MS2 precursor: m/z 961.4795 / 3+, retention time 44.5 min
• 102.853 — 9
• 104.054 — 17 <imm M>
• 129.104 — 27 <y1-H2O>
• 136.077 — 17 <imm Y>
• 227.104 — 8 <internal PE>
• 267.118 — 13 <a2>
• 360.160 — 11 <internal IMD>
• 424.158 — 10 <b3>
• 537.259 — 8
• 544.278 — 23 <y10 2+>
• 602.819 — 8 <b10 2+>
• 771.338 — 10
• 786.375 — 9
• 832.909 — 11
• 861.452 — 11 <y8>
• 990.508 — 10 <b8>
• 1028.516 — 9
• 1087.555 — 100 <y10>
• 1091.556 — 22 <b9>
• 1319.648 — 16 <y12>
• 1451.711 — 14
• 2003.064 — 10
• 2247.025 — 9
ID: YMELKPDLTIMDITMPEMDGLQAVK (90%)
PTMs: none
Molecular formula: C126H208N28O40S4
Calculated mass: 2881.3985 Da
Error: +6.3 ppm
Matched intensity: 77%
Cleavages seen: 7 of 24
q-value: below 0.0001
Source protein: Stage 0 sporulation protein A homolog (DEACI_0261, A0A8S0W9X6)
Position in protein: 43-67
Taxon: Acididesulfobacillus acetoxydans
Order not shown by the fragments: Y1-E3, L4-L8, M11-I13, T14-M15, P16-E17, M18-K25

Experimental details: Origin (species): Acididesulfobacillus acetoxydans. Sample conditions: strain: DSM 29876; material: cells; medium: anoxic basal medium with glycerol and yeast extract; time: mid-exponential phase; treatment: nitrate as electron acceptor (20 mM nitrate). The proteins had been digested by trypsin. Instrument: Orbitrap Exploris 480 (fragmentation by HCD).